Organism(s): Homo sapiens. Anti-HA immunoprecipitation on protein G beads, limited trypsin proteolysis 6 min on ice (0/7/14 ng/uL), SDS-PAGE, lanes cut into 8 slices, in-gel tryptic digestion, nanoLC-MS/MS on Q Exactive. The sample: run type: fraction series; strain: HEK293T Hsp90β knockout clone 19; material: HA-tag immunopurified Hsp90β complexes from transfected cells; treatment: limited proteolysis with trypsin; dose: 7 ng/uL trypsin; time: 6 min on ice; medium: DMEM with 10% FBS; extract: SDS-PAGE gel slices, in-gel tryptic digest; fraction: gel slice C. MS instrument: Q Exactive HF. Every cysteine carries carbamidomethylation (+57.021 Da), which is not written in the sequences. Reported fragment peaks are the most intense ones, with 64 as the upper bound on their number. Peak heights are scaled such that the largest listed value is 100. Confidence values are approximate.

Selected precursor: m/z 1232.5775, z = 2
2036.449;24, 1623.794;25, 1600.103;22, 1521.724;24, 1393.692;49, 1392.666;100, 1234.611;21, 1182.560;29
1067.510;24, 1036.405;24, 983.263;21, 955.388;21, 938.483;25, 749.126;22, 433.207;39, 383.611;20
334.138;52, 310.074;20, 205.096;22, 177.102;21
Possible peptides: not identified
Measured neutral mass: 2463.140 Da